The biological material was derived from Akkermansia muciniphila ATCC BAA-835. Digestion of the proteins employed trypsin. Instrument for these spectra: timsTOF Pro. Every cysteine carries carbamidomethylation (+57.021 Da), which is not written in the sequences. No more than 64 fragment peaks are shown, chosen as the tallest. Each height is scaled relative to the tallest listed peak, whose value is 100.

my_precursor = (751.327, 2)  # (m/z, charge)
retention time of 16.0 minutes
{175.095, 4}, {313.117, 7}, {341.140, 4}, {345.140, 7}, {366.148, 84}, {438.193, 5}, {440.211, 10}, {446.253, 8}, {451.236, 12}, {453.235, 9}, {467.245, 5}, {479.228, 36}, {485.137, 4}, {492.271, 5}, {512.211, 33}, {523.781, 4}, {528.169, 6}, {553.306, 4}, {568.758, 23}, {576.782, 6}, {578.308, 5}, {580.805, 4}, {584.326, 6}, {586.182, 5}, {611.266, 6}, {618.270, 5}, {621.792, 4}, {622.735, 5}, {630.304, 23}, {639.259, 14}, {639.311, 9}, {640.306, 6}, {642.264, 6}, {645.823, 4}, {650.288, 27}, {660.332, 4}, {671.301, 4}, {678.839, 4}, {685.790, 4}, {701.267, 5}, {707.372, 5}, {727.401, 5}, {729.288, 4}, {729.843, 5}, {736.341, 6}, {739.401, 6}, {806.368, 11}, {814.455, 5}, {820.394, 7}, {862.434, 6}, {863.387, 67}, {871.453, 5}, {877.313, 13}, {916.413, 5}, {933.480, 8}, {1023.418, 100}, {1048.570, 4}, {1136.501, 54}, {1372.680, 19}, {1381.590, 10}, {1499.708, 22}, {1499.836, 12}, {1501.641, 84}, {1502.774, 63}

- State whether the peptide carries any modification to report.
  No.

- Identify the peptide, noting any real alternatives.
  {"MAYICGNDMEGLK": "near certain, 99%"}

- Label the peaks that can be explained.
  366.148 b3
446.253 y4
451.236 a4
479.228 b4
512.211 y9^2
568.758 y10^2
611.266 a5
639.259 b5
650.288 y11^2
806.368 y7
863.387 y8
1023.418 y9
1136.501 y10
1501.641 precursor

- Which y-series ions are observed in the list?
  y4, y7, y8, y9, y10 and y11.

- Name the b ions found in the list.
  b3, b4 and b5.